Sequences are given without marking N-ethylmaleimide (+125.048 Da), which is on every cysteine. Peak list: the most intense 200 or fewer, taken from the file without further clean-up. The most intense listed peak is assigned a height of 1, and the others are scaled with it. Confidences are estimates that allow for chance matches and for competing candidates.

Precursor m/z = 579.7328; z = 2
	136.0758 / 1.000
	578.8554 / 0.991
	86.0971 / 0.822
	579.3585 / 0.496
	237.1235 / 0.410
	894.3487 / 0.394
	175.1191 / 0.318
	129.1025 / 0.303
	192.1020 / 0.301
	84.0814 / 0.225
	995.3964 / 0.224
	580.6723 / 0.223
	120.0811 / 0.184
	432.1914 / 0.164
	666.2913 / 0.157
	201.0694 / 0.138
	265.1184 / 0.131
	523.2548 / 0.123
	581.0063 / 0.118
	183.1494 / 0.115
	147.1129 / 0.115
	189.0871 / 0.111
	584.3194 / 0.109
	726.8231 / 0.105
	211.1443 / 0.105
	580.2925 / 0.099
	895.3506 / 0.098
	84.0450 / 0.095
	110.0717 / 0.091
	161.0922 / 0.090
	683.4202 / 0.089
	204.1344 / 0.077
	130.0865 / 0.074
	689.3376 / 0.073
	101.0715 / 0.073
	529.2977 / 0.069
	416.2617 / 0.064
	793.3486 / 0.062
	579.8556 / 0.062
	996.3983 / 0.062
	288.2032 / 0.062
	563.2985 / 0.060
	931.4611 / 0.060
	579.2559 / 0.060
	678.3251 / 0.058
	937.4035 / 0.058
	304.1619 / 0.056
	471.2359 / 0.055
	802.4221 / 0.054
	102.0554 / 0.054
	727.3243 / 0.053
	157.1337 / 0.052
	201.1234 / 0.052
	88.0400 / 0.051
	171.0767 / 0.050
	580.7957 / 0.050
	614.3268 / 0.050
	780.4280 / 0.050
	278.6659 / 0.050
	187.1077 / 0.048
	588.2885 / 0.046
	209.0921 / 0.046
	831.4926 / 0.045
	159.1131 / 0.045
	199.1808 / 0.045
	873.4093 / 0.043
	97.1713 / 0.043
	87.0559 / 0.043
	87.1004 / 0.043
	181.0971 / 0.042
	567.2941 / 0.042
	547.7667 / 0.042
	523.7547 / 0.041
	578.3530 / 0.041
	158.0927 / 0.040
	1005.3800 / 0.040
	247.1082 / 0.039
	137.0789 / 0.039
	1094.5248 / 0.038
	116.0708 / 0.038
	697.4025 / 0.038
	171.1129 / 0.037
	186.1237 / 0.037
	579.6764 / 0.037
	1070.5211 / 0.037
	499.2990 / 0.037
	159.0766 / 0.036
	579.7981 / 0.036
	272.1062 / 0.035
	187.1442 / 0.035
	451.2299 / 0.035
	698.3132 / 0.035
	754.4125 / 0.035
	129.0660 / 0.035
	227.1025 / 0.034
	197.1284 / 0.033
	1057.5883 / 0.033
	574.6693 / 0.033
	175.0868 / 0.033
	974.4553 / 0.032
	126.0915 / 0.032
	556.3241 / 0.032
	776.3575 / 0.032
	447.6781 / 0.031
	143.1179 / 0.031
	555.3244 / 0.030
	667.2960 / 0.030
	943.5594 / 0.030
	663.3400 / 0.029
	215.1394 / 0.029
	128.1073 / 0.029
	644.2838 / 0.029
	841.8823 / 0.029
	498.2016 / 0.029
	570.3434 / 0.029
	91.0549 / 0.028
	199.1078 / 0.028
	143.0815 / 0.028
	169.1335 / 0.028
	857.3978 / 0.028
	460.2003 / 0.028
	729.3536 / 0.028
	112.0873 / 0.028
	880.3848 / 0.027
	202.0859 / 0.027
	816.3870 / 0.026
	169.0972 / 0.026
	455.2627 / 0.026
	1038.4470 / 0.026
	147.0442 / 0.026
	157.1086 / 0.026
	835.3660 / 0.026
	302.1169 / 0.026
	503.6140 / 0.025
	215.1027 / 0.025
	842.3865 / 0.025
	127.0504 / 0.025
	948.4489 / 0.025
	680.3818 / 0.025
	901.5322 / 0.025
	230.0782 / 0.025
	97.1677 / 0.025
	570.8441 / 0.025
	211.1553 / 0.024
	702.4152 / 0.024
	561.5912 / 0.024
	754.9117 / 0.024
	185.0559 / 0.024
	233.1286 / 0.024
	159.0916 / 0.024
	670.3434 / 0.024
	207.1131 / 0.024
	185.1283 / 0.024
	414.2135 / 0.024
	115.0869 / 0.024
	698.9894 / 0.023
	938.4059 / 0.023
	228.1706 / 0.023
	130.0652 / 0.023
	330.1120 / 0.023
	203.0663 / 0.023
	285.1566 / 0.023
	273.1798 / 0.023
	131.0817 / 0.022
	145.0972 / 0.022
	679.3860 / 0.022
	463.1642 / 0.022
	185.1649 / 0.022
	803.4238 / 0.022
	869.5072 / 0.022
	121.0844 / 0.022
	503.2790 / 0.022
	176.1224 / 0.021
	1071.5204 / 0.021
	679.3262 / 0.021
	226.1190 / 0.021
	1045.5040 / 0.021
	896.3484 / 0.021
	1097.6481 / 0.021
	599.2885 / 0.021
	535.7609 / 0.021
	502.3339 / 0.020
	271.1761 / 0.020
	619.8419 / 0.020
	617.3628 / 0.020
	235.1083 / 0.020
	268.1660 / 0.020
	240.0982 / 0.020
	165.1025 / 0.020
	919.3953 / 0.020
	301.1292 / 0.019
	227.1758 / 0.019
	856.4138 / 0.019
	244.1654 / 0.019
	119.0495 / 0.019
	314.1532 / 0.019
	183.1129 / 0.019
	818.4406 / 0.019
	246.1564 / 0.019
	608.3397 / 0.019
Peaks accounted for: 84.08 Imm-K-NH3 | 120.08 Imm-F | 121.08 Imm-F M+1 | 129.10 y(1)-H2O | 130.09 y(1)-NH3 | 136.08 Imm-Y | 137.08 Imm-Y M+1 | 147.11 y(1) | 186.12 y(2)-H2O | 187.11 y(2)-NH3 | 204.13 y(2) | 237.12 a(2) | 247.11 b(2)-H2O | 265.12 b(2) | 432.19 y(3) | 447.68 y(6) 2+ | 463.16 int(CSF) | 498.20 y(7) 2+ | 666.29 y(5) | 667.30 y(5) M+1 | 894.35 y(6) | 895.35 y(6) M+1 | 896.35 y(6) M+2 | 995.40 y(7) | 996.40 y(7) M+1
Match: YTCSFCGK 99%
Mods: only the fixed ones
Precursor mass error: -1.0 ppm
Organism: Drosophila melanogaster
Measured neutral mass: 1157.451 Da
Order taken from the database: S4-F5

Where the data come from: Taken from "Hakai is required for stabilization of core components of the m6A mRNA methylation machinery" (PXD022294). The sample derives from Drosophila melanogaster. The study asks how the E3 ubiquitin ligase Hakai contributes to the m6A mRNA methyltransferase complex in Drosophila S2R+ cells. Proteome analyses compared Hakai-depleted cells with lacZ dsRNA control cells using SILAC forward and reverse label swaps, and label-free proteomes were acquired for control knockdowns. Conditions of this sample: strain: S2R+; material: cells; genotype: control knockdown (lacZ dsRNA). Digestion protease: trypsin. Spectra were recorded on Q Exactive Plus using HCD fragmentation.